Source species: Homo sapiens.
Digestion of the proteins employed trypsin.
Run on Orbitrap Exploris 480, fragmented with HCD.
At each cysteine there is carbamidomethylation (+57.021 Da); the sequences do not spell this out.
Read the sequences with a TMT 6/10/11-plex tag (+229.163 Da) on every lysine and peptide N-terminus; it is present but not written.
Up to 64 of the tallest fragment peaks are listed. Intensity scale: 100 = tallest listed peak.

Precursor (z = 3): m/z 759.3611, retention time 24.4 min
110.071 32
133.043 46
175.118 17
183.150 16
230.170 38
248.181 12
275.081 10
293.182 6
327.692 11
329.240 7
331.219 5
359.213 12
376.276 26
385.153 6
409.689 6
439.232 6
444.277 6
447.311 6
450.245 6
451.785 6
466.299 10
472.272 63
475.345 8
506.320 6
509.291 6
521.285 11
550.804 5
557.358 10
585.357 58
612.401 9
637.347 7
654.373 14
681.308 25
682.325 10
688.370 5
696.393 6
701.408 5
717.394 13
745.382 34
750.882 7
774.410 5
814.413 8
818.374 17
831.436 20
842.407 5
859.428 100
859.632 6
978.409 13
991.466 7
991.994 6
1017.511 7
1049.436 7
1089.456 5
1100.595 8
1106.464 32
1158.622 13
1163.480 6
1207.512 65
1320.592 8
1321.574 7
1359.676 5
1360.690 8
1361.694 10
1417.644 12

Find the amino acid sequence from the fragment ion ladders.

Taking the precursor at m/z 759.3611 with its charge of 3+, we get a neutral mass of 2275.061 Da.

Beginning at water plus a proton (19.018), read the y ions from the C-terminus:
y1 175.118: +156.100 = R
y(n) 450.245: +275.127 = possibly F + Q (order not shown)
y(n) 521.285: +71.040 = A
y(n) 681.308: +160.023 = C(+57.02)
y(n) 818.374: +137.066 = H
y(n) 978.409: +160.035 = C(+57.02)
y(n) 1049.436: +71.027 = A
y(n) 1106.464: +57.028 = G
y(n) 1207.512: +101.048 = T
y(n) 1320.592: +113.080 = L/I
y(n) 1417.644: +97.052 = P
The last y ion falls 858.42 short of MH+, which corresponds to residues left unassigned

b series, N-terminal end first, starting from the mass of a proton (1.007):
b(n) 472.272: +471.265 = possibly N + Q, after taking off the terminal +229.16 (order not shown)
b(n) 585.357: +113.085 = L/I
b(n) 745.382: +160.025 = C(+57.02)
b(n) 859.428: +114.046 = N

Putting the steps together: [gap 471.265]LCNPLTGACHCA[gap 275.127]R. This is not a full sequence. L is written for L/I.

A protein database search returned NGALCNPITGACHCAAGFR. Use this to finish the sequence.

[TMT6plex]-NGA weighs 471.264, for the gap of 471.265.
AGF weighs 275.127, for the gap of 275.127.
Its calculated mass is 2275.061 Da, and the precursor gives 2275.061.

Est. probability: 99%
Ion assignments: 859.428 b6; 1207.512 y11; 472.272 b3; 585.357 b4; 133.043 immonium C(cam); 230.170 whole tag; 745.382 b5; 1106.464 y10; 110.071 immonium H; 681.308 y6; 831.436 a6; 175.118 y1; 818.374 y7; 978.409 y8; 717.394 a5; 1417.644 y13; 521.285 y5; 557.358 a4; 275.081 int. CN; 1320.592 y12; 1049.436 y9; 409.689 y7++; 444.277 a3; 450.245 y4; 1089.456 y10-NH3; 842.407 b6-NH3